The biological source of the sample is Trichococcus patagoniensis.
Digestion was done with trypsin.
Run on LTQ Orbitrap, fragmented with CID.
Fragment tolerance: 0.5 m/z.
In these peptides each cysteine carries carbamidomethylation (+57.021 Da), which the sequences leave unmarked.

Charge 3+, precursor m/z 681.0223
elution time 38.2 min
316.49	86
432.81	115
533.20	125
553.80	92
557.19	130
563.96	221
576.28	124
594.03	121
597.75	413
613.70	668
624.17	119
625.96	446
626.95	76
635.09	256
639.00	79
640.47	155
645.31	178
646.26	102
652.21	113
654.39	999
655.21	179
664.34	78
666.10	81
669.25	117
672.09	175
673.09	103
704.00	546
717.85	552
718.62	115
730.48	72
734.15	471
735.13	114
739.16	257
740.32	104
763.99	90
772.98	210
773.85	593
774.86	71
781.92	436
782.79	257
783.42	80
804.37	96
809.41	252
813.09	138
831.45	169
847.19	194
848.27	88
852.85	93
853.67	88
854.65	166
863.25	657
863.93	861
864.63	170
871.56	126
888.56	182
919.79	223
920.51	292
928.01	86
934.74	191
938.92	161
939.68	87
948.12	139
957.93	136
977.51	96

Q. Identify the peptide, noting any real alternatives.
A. SDLYQAIHHELVASASATK
Match confidence: 99%

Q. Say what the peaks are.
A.
ion	m/z
b9++	533.20
y11++	557.19
y6	563.96
b10++	597.75
y17+++	613.70
y12++	625.96
y7	635.09
b11++	654.39
b12++	704.00
y14++	717.85
y8	734.15
y8 isotope	735.13
b13++	739.16
b14-H2O++	773.85
y15++	781.92
y9	847.19
y9 isotope	848.27
y16++	863.93
y17++	919.79
y18++	977.51

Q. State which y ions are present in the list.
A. y6, y7, y8, y9, y11, y12, y14, y15, y16, y17 and y18.